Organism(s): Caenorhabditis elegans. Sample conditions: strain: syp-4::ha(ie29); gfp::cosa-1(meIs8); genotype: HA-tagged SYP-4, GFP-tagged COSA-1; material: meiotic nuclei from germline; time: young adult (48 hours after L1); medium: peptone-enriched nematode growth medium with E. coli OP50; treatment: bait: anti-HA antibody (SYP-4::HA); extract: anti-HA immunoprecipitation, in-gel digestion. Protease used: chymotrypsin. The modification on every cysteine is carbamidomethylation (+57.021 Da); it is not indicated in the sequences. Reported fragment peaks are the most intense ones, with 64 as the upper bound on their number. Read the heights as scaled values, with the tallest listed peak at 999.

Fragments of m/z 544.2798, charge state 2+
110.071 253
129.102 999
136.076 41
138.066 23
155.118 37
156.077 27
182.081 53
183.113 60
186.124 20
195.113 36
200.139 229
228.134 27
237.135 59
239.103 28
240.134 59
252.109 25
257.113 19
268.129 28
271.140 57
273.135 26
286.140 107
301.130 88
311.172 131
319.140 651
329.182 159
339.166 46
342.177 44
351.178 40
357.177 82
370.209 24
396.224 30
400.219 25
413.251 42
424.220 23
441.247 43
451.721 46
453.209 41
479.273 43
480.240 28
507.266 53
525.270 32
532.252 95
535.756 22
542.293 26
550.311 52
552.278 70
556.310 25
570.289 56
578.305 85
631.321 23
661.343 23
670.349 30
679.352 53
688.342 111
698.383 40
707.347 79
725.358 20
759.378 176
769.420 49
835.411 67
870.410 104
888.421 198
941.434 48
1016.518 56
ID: AKEAGVNVHY
P(correct): 99%
Runners-up: none close
Mods: none
Elemental formula: C48H74N14O15
Calculated mass: 1086.5458 Da
Precursor mass error: -0.7 ppm
Bonds covered: 9 of 9
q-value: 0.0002
Taxon: Caenorhabditis elegans
Observed mass: 1086.545 Da
Termini: one end was not made by the enzyme
Fragment annotation:
- 182.081: y1
- 319.140: y2
- 532.252: y4
- 631.321: y5
- 688.342: y6
- 759.378: y7
- 888.421: y8
- 1016.518: y9
- 200.139: b2
- 329.182: b3
- 400.219: b4
- 556.310: b6
- 670.349: b7
- 769.420: b8
- 301.130: y2-H2O
- 870.410: y8-H2O
- 183.113: b2-NH3
- 311.172: b3-H2O
- 228.134: int(AGV)
- 237.135: int(VH)
- 271.140: int(GVN)
- 342.177: int(AGVN)
- 351.178: int(NVH)
- 357.177: int(EAGV)
- 370.209: int(GVNV)
- 110.071: immonium H
- 136.076: immonium Y